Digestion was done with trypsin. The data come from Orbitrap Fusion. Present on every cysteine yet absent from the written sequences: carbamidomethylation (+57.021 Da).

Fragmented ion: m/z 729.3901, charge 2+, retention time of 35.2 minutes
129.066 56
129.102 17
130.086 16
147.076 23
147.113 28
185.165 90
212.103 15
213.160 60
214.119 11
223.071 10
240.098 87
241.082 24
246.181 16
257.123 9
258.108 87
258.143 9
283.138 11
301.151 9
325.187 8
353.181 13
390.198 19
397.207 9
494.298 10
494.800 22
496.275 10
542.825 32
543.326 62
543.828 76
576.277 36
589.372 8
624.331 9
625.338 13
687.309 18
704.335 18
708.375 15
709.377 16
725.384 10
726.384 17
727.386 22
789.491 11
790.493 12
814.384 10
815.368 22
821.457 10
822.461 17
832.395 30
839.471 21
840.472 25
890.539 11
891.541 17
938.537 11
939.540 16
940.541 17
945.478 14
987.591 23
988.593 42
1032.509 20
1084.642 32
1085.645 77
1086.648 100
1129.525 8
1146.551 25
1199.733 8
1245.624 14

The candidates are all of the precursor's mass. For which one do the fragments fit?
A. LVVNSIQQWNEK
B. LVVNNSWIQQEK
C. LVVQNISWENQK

Selected: A, LVVNSIQQWNEK. Per candidate, the matched b and y ions number 10 for A, 5 for B and 6 for C.

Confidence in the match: almost certain
Matched peaks:
ion	m/z
y1-H2O	129.102
y1-NH3	130.086
y1	147.113
a2	185.165
b2	213.160
y2-H2O	258.143
VNS-H2O internal	283.138
VNS internal	301.151
y3	390.198
b5-NH3	496.275
y4	576.277
y5-NH3	687.309
y5	704.335
y6-H2O	814.384
y6-NH3	815.368
y6	832.395
y7	945.478
y8	1032.509
y9-NH3	1129.525
y9	1146.551
y10	1245.624